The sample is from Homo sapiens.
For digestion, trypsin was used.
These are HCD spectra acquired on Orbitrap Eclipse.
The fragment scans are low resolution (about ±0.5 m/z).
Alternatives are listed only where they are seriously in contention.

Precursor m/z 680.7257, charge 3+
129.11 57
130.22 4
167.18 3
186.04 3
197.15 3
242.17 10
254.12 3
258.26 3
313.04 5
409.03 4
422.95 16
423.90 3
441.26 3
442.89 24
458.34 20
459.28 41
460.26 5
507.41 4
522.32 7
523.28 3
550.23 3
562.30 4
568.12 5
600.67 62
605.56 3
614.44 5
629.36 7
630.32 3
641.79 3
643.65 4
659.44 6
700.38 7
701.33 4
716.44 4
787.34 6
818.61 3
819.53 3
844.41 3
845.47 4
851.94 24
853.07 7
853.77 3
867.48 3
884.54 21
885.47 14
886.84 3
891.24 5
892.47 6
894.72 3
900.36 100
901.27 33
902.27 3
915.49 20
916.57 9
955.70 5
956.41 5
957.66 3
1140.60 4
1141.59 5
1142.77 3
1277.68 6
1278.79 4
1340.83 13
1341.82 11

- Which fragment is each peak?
  900.36 is y18^2, 600.67 is y18^3, 129.11 is y1-18, 459.28 is y4, 442.89 is y9^2, 851.94 is y17^2, 884.54 is y9, 458.34 is y14-18^3, 885.47 is y9 iso1, 1340.83 is b13, 1341.82 is b13 iso1, 242.17 is b2, 700.38 is y7, 629.36 is y6, 787.34 is y8, 1277.68 is y13, 460.26 is y4 iso1, 1278.79 is y13 iso1, 701.33 is y7 iso1, 1140.60 is y12, 867.48 is y9-17, 441.26 is y4-18

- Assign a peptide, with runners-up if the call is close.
  LKPPTLIHGQAPSAGLPSQK
How sure: confident

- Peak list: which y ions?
  y4, y6, y7, y8, y9, y12, y13, y17 and y18.

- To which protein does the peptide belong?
  Ran-binding protein 3 (RANBP3, Q9H6Z4), residues 144 to 163.